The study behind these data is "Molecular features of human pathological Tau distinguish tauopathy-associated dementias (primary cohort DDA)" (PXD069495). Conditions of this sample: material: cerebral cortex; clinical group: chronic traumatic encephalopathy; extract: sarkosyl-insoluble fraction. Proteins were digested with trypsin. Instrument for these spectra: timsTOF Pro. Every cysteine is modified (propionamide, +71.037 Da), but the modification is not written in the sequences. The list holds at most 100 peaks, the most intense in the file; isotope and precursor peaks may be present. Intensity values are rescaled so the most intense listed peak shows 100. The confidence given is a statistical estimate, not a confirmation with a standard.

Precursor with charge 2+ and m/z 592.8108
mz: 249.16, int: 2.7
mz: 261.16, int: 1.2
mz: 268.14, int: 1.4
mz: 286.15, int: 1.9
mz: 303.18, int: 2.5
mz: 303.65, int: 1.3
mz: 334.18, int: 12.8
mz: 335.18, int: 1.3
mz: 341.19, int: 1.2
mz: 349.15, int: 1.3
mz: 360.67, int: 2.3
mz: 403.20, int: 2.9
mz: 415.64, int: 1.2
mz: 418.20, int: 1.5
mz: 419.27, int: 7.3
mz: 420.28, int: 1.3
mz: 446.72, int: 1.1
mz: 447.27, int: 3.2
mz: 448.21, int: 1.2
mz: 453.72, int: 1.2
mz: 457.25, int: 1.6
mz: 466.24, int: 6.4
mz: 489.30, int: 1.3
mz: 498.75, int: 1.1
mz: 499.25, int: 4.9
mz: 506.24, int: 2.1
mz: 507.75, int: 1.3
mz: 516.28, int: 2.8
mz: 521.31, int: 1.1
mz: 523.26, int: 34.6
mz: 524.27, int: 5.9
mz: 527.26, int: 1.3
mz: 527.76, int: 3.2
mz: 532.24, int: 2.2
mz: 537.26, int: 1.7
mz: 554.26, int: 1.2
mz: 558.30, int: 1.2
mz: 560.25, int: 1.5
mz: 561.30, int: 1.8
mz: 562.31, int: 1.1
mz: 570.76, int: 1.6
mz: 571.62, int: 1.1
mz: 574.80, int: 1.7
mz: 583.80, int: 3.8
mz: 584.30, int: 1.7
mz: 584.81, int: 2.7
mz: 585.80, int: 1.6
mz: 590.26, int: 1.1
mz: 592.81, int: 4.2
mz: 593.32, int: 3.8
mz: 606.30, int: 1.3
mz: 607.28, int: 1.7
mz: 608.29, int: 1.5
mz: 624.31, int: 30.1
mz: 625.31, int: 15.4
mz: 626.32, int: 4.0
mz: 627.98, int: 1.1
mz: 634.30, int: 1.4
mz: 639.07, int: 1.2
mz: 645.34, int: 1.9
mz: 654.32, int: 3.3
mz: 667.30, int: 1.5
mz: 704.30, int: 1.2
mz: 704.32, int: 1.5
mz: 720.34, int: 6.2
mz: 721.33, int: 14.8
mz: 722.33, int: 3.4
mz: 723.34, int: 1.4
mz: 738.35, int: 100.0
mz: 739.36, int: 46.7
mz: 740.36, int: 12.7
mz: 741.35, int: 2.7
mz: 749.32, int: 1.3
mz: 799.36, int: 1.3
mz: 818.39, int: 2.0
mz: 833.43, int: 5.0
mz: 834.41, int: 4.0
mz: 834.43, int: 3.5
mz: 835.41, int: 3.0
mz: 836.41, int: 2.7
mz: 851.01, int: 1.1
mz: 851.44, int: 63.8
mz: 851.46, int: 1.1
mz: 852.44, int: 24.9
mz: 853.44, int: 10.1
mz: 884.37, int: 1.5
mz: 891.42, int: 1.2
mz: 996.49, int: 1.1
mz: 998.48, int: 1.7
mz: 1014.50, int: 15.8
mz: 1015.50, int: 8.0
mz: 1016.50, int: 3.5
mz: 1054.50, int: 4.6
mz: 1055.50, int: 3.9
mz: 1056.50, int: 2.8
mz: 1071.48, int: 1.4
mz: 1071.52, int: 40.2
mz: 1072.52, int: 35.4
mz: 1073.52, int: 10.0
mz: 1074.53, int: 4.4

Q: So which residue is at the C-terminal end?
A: Arginine [R].

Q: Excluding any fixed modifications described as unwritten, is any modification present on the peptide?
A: Nope.

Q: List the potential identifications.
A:
1) IGYLNTGYQR - confident

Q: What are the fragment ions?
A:
y2-NH3+	286.15
y2+	303.18
y5-H2O++	303.65
b3+	334.18
b3+ isotope	335.18
y6-H2O++	360.67
y3+	466.24
y8-H2O++	498.75
y4-NH3+	506.24
y8++	507.75
y4+	523.26
y4+ isotope	524.27
y9-H2O++	527.26
y9-NH3++	527.76
b5+	561.30
precursor-H2O++	583.80
precursor-H2O++ isotope	584.30
precursor++	592.81
precursor++ isotope	593.32
y5-H2O+	606.30
y5-NH3+	607.28
y5+	624.31
y5+ isotope	625.31
y6-H2O+	720.34
y6-NH3+	721.33
y6-NH3+ isotope	722.33
y6-NH3+ 2nd isotope	723.34
y6+	738.35
y6+ isotope	739.36
y6+ 2nd isotope	740.36
y7-H2O+	833.43
y7-NH3+	834.41
y7-H2O+ isotope	834.43
y7-NH3+ isotope	835.41
y7-NH3+ 2nd isotope	836.41
y7+	851.44
y7+ isotope	852.44
y7+ 2nd isotope	853.44
y8-H2O+	996.49
y8+	1014.50
y8+ isotope	1015.50
y8+ 2nd isotope	1016.50
y9-NH3+	1054.50
y9-NH3+ isotope	1055.50
y9-NH3+ 2nd isotope	1056.50
y9+	1071.52
y9+ isotope	1072.52
y9+ 2nd isotope	1073.52
y9+ 3rd isotope	1074.53